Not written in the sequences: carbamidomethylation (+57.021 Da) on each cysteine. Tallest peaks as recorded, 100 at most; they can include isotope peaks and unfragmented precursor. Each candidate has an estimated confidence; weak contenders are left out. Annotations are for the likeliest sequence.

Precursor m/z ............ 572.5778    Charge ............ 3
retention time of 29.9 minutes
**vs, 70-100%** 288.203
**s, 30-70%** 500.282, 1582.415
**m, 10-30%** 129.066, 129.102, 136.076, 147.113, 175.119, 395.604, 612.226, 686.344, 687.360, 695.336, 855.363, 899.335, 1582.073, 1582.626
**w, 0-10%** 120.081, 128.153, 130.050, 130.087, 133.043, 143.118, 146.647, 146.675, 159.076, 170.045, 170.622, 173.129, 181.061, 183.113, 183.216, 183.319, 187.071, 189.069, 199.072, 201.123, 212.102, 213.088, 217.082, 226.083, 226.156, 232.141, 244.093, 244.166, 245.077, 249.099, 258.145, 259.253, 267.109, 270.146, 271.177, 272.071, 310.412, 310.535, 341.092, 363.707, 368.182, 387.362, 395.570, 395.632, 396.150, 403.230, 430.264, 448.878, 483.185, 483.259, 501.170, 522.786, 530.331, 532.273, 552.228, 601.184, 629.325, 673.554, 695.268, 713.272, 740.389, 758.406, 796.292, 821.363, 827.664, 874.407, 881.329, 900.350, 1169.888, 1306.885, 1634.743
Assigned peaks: 175.119 -> y1, 288.203 -> y2, 403.230 -> y3, 500.282 -> y4, 629.325 -> y5, 686.344 -> y6, 874.407 -> y8, 217.082 -> b2, 483.185 -> b4, 612.226 -> b5, 713.272 -> b6, 899.335 -> b8, 271.177 -> y2-NH3, 483.259 -> y4-NH3, 199.072 -> b2-H2O, 695.268 -> b6-H2O, 881.329 -> b8-H2O, 159.076 -> int(EG-CO), 187.071 -> int(EG), 189.069 -> int(GM), 213.088 -> int(PD), 249.099 -> int(EH-H2O), 267.109 -> int(EH), 396.150 -> int(EEH)
Call: SEEHETEGMGEPDLR
Probability correct: 0.99
PTMs: none
Monoisotopic mass: 1714.7104 Da
Matched intensity: 48%
Measured neutral mass: 1714.712 Da

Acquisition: Taxonomy: Schistosoma mansoni. Experimental condition: material: esophageal fragment; time: adult, 45 days after mouse infection. Proteins were cut into peptides with trypsin.